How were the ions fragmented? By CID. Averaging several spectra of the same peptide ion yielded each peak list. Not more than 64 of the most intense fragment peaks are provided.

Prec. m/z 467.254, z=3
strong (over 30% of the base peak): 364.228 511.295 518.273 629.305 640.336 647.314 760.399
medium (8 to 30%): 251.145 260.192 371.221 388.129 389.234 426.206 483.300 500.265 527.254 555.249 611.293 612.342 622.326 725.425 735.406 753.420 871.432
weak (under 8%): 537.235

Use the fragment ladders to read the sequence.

Precursor m/z 467.254, charge 3+, neutral mass 1398.740 Da.

The y-ion series, read from the C-terminus, with a start of 19.018 (water plus a proton):
y2 260.192: +241.174 = possibly K + L/I (order not shown)
y3 389.234: +129.042 = E
y4 518.273: +129.039 = E
y5 647.314: +129.041 = E
y6 760.399: +113.085 = L/I
Intact peptide (MH+) less the final y ion: 639.35 = a gap (residues unknown)

We read the b series from the N-terminus, starting from a proton (1.007):
b2 251.145: +250.138 = possibly H + L/I (order not shown)
b3 364.228: +113.083 = L/I
b4 511.295: +147.067 = F
b5 640.336: +129.041 = E
b6 753.420: +113.084 = L/I

Partial sequence: {250.138}LFELEEE{241.174}. Each L may be isoleucine.

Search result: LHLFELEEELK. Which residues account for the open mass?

Gap 250.138 -> LH (250.143)
Gap 241.174 -> LK (241.179)
Its calculated mass is 1398.739 Da, and the precursor gives 1398.740.

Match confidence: 0.99
Identified fragments: 260.192 y2, 389.234 y3, 518.273 y4, 647.314 y5, 760.399 y6, 251.145 b2, 364.228 b3, 511.295 b4, 640.336 b5, 753.420 b6, 371.221 y3-H2O, 500.265 y4-H2O, 629.305 y5-H2O, 871.432 y7-H2O, 622.326 b5-H2O, 735.406 b6-H2O, 483.300 a4, 612.342 a5, 725.425 a6, 388.129 internal EEE, 527.254 internal HLFE